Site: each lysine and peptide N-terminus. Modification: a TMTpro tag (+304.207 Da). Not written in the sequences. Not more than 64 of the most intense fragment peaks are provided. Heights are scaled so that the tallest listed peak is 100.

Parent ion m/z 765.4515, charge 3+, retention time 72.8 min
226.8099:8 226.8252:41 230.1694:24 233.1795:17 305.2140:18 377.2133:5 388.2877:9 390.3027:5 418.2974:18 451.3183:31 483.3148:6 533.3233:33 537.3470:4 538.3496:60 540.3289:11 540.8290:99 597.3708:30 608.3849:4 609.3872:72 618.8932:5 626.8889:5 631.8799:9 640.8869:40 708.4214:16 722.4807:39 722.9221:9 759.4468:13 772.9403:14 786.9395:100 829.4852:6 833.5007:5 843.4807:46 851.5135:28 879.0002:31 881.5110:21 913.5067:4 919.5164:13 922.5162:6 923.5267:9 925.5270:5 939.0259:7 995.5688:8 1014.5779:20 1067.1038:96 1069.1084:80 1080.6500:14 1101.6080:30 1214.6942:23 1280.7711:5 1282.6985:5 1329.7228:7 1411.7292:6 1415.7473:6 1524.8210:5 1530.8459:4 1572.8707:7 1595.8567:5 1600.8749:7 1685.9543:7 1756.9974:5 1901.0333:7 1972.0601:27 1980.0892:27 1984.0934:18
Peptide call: LDKDISYELASK
Confidence: 99%
Modifications: only the fixed ones
Precursor error: -1.1 ppm
Share of listed intensity explained: 59%
Bonds covered: 11 of 11
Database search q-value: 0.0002
Protein match: ATP synthase gamma chain (atpG, Q6MGM6)
Residues: 140-151
Taxon: Bdellovibrio bacteriovorus
Neutral mass: 2293.333 Da
Assigned peaks: tag ion at 305.2140 | a1 at 390.3027 | b1 at 418.2974 | y1 at 451.3183 | b3^2 at 483.3148 | b2 at 533.3233 | y2 at 538.3496 | b4^2 at 540.8290 | b5^2 at 597.3708 | y3 at 609.3872 | b6-H2O^2 at 631.8799 | b6^2 at 640.8869 | parent-H2O^3 at 759.4468 | b8^2 at 786.9395 | y5-H2O at 833.5007 | b9^2 at 843.4807 | y5 at 851.5135 | b10^2 at 879.0002 | y10^2 at 881.5110 | b11-H2O^2 at 913.5067 | b11^2 at 922.5162 | y11^2 at 939.0259 | y6 at 1014.5779 | b4 at 1080.6500 | y7 at 1101.6080 | y8 at 1214.6942 | b6 at 1280.7711 | y9 at 1329.7228 | b8 at 1572.8707 | b9 at 1685.9543 | b10 at 1756.9974

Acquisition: Sample: Bdellovibrio bacteriovorus HD100. Recorded for this sample: strain: HD100 and K-12 MG1655; material: cell pellet; genotype: wild type; medium: Ca/HEPES buffer. The proteins had been digested by trypsin. Measurements were performed with Orbitrap Fusion Lumos as the instrument.